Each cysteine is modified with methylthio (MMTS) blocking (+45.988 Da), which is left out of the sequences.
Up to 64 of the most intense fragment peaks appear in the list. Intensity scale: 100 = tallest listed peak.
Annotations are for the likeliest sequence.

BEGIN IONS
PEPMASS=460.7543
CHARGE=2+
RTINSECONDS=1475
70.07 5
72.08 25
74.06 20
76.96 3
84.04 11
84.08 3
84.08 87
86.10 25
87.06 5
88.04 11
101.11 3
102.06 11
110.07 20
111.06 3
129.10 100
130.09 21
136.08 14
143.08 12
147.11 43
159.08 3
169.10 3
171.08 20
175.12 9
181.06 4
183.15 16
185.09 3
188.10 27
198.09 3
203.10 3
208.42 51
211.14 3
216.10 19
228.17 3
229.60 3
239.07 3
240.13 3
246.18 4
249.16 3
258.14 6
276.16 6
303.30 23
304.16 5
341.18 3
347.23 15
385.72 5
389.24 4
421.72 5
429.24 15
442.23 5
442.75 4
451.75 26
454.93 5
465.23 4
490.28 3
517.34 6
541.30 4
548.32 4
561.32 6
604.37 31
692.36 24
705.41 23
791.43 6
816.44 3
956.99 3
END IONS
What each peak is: 147.11 y1 | 389.24 y3 | 517.34 y4 | 604.37 y5 | 705.41 y6 | 216.10 b2 | 129.10 y1-H2O | 130.09 y1-NH3 | 198.09 b2-H2O | 74.06 a1 | 188.10 a2 | 451.75 p-H2O^2 | 84.04 Imm-E-H2O | 84.08 Imm-K-NH3 | 86.10 Imm-L/I | 87.06 Imm-N | 101.11 Imm-K | 102.06 Imm-E
Peptide candidates: {"TNTSKELK": "70%", "TNTSKLEK": "25%"}

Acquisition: Sample species: Mus musculus. The sample: strain: TSGFP trophoblast stem cell line; material: trophoblast stem cells; genotype: Tbl1x-3xFlag overexpression; treatment: PD0325901; dose: 3 µM; extract: anti-FLAG co-immunoprecipitation of nuclear extract, on-bead digest; method: Q Exactive HF. Proteins were proteolysed with trypsin. Precursors were fragmented using HCD.